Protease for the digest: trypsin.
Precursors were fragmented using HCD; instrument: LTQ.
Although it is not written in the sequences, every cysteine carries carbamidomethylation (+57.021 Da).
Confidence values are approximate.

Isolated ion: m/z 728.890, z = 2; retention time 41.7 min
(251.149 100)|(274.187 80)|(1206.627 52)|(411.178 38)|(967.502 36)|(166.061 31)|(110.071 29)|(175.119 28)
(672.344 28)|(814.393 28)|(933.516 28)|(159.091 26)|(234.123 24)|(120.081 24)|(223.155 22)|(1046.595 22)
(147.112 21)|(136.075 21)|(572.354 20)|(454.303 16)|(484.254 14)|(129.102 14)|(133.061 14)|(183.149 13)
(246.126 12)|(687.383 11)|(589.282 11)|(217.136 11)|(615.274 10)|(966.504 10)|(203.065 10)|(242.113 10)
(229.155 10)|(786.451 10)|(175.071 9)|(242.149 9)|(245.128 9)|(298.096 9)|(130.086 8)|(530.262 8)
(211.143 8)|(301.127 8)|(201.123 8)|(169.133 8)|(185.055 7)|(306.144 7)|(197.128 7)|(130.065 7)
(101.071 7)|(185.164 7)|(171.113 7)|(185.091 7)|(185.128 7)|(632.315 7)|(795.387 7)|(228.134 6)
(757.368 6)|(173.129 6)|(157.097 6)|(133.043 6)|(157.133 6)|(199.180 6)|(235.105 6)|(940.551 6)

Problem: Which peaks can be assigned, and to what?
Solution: 175.119 (y1), 572.354 (y5), 687.383 (y6), 786.451 (y7), 933.516 (y8), 1046.595 (y9), 1206.627 (y10), 672.344 (y11++), 251.149 (b2), 411.178 (b3), 223.155 (a2), 110.071 (imm H), 120.081 (imm F), 133.043 (imm C(cam))

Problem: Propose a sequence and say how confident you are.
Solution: LHCIFVDNGLLR - 99%